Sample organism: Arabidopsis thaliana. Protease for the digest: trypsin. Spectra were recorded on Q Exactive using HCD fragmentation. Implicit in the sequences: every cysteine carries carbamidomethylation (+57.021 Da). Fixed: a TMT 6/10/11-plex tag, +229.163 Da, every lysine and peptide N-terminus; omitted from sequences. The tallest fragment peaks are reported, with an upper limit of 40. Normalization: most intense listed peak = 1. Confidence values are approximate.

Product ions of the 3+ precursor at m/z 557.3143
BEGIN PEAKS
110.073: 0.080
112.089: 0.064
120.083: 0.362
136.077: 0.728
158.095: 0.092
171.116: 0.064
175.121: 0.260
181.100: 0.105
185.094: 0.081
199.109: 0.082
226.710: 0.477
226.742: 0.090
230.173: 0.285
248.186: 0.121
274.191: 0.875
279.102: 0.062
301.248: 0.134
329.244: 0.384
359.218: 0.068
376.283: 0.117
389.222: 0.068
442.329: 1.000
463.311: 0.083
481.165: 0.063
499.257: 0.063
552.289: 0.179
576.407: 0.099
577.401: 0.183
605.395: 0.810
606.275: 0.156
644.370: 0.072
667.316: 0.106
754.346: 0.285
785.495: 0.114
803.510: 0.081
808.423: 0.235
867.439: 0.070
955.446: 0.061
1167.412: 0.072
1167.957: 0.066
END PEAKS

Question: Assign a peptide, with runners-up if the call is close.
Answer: {"VLYPTLSDYDVR": 0.99}

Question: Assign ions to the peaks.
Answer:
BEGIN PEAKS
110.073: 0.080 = ?
112.089: 0.064 = imm(R-NH3)
120.083: 0.362 = ?
136.077: 0.728 = imm(Y)
158.095: 0.092 = y1-NH3
171.116: 0.064 = int. PT-CO
175.121: 0.260 = y1
181.100: 0.105 = int. PT-H2O
185.094: 0.081 = ?
199.109: 0.082 = int. PT
226.710: 0.477 = ?
226.742: 0.090 = ?
230.173: 0.285 = tag ion
248.186: 0.121 = ?
274.191: 0.875 = y2
279.102: 0.062 = int. DY
301.248: 0.134 = a1
329.244: 0.384 = b1
359.218: 0.068 = ?
376.283: 0.117 = ?
389.222: 0.068 = y3
442.329: 1.000 = b2
463.311: 0.083 = ?
481.165: 0.063 = int. SDYD
499.257: 0.063 = ?
552.289: 0.179 = y4
576.407: 0.099 = ?
577.401: 0.183 = a3
605.395: 0.810 = b3
606.275: 0.156 = ?
644.370: 0.072 = ?
667.316: 0.106 = y5
754.346: 0.285 = y6
785.495: 0.114 = b5-H2O
803.510: 0.081 = b5
808.423: 0.235 = ?
867.439: 0.070 = y7
955.446: 0.061 = ?
1167.412: 0.072 = ?
1167.957: 0.066 = ?
END PEAKS

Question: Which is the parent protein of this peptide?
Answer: Casein kinase II subunit alpha-4, chloroplastic (CKA4, O64816), residues 216 to 227 (not unique: other genes encoding it, 1).

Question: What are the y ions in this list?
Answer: y1, y2, y3, y4, y5, y6 and y7.